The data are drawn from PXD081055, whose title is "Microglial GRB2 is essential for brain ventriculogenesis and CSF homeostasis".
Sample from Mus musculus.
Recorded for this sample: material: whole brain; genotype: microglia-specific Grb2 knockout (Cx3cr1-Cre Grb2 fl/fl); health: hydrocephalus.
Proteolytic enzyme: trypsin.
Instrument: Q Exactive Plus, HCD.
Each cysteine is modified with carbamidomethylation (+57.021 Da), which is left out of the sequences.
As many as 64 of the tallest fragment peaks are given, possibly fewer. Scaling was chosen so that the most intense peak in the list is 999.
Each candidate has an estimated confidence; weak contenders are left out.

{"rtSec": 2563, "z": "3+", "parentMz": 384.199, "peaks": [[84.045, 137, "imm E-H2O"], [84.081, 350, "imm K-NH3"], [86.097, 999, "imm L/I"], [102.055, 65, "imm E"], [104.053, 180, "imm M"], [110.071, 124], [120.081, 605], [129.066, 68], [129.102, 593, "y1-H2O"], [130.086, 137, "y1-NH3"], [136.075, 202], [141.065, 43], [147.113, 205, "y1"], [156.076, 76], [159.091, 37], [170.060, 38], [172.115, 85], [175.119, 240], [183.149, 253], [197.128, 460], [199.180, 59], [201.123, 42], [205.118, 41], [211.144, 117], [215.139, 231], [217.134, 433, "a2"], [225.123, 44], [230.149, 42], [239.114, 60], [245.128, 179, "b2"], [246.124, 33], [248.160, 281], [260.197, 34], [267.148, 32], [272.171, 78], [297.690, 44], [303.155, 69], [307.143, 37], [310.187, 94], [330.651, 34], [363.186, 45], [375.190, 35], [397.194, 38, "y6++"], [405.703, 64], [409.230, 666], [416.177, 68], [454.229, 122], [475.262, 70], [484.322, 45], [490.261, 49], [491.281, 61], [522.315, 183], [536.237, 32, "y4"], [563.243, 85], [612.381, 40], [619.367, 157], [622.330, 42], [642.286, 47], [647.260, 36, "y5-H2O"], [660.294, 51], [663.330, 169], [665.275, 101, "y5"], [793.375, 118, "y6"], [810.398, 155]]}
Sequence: MILKEEMEK
Posterior probability: 90%
Modified residues: none
Calculated mass: 1149.5774 Da
Intensity explained: 38%
From protein: Dematin (Dmtn, Q9WV69)
Species: Mus musculus
Probably co-isolated: ELPFGDKDTK (3+), giving y2 248.160, y3 363.186, y4 491.281, y6 663.330, y7 810.398